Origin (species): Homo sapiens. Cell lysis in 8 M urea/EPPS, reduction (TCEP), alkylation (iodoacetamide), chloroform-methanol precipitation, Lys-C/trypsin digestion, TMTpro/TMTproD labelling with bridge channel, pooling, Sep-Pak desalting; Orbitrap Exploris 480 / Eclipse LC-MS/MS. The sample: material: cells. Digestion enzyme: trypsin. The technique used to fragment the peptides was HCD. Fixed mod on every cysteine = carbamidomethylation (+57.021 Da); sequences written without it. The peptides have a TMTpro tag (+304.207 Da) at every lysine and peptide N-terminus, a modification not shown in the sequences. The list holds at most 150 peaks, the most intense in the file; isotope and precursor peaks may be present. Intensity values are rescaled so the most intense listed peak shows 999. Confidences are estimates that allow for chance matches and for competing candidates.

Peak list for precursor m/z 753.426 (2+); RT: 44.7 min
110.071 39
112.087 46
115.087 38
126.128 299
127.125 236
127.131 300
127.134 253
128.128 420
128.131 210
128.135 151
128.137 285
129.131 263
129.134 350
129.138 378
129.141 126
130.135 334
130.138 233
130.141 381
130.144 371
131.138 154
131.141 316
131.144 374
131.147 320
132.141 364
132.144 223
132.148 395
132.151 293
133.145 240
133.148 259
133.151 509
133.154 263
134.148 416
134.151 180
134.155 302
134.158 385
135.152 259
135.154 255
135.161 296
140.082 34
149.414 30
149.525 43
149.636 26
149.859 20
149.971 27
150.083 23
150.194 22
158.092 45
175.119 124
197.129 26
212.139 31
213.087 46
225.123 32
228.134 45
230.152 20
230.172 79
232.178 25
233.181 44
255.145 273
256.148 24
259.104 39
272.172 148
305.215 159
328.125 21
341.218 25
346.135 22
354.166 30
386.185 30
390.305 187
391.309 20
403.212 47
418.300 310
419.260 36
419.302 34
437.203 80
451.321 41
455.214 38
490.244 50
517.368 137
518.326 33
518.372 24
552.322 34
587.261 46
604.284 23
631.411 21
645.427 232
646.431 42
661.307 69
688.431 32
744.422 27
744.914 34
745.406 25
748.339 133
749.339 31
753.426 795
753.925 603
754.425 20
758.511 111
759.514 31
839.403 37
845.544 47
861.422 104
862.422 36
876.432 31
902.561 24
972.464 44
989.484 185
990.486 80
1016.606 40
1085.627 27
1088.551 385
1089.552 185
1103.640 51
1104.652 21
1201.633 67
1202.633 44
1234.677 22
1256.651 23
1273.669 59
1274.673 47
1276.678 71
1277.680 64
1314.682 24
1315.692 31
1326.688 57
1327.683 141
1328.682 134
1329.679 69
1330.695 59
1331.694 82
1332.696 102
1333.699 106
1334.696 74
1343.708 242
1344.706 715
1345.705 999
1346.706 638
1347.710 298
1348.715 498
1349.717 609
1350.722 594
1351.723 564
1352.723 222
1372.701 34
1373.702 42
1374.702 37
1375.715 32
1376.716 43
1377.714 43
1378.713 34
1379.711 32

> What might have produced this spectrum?
- IVQISGNSMPR (near certain)

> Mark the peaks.
R-NH3 immonium = 112.09; reporter = 126.13; reporter = 127.13; reporter = 127.13; reporter = 127.13; reporter = 128.13; reporter = 128.13; reporter = 128.14; reporter = 128.14; reporter = 129.13; reporter = 129.13; reporter = 129.14; reporter = 129.14; reporter = 130.14; reporter = 130.14; reporter = 130.14; reporter = 130.14; reporter = 131.14; reporter = 131.14; reporter = 131.14; reporter = 131.15; reporter = 132.14; reporter = 132.14; reporter = 132.15; reporter = 132.15; reporter = 133.15; reporter = 133.15; reporter = 133.15; reporter = 133.15; reporter = 134.15; reporter = 134.15; reporter = 134.16; reporter = 134.16; reporter = 135.15; reporter = 135.15; reporter = 135.16; y1-NH3 = 158.09; y1 = 175.12; y2-NH3 = 255.15; y2-NH3 13C = 256.15; int. SGN = 259.10; y2 = 272.17; intact tag = 305.22; int. VQI = 341.22; int. SGNS = 346.14; y3-NH3 = 386.19; a1 = 390.31; a1 13C = 391.31; y3 = 403.21; b1 = 418.30; b1 13C = 419.30; y4 = 490.24; b2 = 517.37; b2 13C = 518.37; y5-NH3 = 587.26; y5 = 604.28; b3 = 645.43; b3 13C = 646.43; y6 = 661.31; precursor-H2O++ = 744.42; precursor-NH3++ = 744.91; y7 = 748.34; y7 13C = 749.34; precursor++ = 753.43; precursor++ 13C = 753.93; precursor++ 13C2 = 754.43; b4 = 758.51; b4 13C = 759.51; b5 = 845.54; y8 = 861.42; y8 13C = 862.42; b6 = 902.56; y9-NH3 = 972.46; y9 = 989.48; y9 13C = 990.49; b7 = 1016.61; b8-H2O = 1085.63; y10 = 1088.55; y10 13C = 1089.55; b8 = 1103.64; b8 13C = 1104.65; b9 = 1234.68

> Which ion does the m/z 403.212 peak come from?
The peak at m/z 403.212 is the ion y3, which here means the last 3 residues (MPR), charge 1+.